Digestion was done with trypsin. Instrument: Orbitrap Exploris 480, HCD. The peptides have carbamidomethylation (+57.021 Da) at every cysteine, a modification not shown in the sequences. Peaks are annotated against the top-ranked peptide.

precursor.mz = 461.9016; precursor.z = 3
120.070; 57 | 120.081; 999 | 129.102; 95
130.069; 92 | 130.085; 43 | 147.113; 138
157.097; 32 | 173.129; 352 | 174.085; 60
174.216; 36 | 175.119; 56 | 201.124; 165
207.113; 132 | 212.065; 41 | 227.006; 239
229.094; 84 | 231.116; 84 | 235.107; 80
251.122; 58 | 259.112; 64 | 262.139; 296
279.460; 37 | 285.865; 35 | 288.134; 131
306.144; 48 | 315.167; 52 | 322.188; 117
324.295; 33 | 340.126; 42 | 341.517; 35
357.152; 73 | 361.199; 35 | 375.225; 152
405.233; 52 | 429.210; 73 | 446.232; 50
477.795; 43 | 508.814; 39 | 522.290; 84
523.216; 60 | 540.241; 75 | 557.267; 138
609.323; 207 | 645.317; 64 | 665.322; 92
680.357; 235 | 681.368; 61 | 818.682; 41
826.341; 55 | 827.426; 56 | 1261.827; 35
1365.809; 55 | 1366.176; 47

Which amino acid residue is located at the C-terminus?
Lysine (K).

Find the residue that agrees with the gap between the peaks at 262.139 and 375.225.
A residue mass of 113.084, that of leucine or isoleucine (L/I), matches the observed gap of 113.086.

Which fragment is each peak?
120.081,F immonium
129.102,y1-H2O
130.085,y1-NH3
147.113,y1
173.129,a2
201.124,b2
207.113,int SF-CO
229.094,int NN
235.107,int SF
262.139,y2
288.134,int FAS-H2O
306.144,int FAS
315.167,b3
357.152,int NNQ
375.225,y3
429.210,b4
522.290,y4
540.241,b5-NH3
557.267,b5
609.323,y5
680.357,y6
827.426,y7

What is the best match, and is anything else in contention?
SLNNQFASFIDK (near certain)

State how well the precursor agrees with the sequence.
Computed m/z 461.9016, giving 0.0 ppm error.

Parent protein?
Keratin, type II cytoskeletal 1 (KRT1, P04264), residues 186 to 197.

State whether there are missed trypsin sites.
None present.